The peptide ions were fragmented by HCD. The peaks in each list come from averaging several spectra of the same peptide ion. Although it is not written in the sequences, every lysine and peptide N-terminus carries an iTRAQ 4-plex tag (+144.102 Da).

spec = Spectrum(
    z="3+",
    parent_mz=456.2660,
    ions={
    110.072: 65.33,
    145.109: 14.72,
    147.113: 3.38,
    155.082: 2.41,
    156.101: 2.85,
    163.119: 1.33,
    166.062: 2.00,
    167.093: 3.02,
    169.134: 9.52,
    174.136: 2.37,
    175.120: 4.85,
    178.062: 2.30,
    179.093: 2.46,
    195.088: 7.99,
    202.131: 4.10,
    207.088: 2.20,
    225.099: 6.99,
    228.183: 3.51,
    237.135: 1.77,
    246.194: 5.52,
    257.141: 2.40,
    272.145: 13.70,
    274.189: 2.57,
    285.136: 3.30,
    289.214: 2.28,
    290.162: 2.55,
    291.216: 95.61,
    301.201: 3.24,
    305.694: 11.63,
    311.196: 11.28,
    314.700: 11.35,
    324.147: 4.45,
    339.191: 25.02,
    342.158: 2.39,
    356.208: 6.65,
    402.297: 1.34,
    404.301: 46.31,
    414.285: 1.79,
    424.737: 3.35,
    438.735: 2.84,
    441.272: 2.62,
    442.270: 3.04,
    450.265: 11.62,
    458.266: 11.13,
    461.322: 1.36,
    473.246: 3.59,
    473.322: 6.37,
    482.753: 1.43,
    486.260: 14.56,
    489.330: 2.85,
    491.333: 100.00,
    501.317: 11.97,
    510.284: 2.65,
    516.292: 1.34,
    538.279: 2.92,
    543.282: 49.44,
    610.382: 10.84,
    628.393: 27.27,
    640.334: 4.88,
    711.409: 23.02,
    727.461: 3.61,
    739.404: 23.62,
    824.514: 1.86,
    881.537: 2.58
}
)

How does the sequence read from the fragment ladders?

The precursor's neutral mass is 1365.776 Da, given m/z 456.2660 and charge 3+.

The y-ion series, read from the C-terminus, with a start of 19.018 (water plus a proton):
y1 291.216: +272.198 = K(+144.10)
y2 404.301: +113.085 = L/I
y3 491.333: +87.032 = S
y4 628.393: +137.060 = H
y5 727.461: +99.068 = V
y6 824.514: +97.053 = P
y7 881.537: +57.023 = G
Taking the last y ion from MH+ leaves 485.25 = an unread stretch

b series, N-terminal end first, starting from the mass of a proton (1.007):
b1 202.131: +201.124 = G with the terminal +144.10
b2 339.191: +137.060 = H
b3 486.260: +147.069 = F
b4 543.282: +57.022 = G
b5 640.334: +97.052 = P
b6 739.404: +99.070 = V

The spectrum is assigned to GHFGPVHSIK, calculated mass 1365.776 Da. Telling L from I takes more than these masses.

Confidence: very high, 99%
Fragment ions:
* 110.07 = H immonium
* 145.11 = whole tag
* 155.08 = int GP
* 174.14 = a1
* 202.13 = b1
* 207.09 = int HS-H2O
* 225.10 = int HS
* 237.14 = int VH
* 257.14 = int HF-CO
* 272.15 = b4^2+
* 274.19 = y1-NH3
* 285.14 = int HF
* 291.22 = y1
* 305.69 = y4-H2O^2+
* 311.20 = a2
* 314.70 = y4^2+
* 339.19 = b2
* 342.16 = int HFG
* 404.30 = y2
* 438.74 = b7^2+
* 441.27 = y7^2+
* 450.27 = p-H2O^3+
* 458.27 = a3
* 473.25 = b8-H2O^2+
* 473.32 = y3-H2O
* 486.26 = b3
* 491.33 = y3
* 543.28 = b4
* 610.38 = y4-H2O
* 628.39 = y4
* 640.33 = b5
* 711.41 = a6
* 727.46 = y5
* 739.40 = b6
* 824.51 = y6
* 881.54 = y7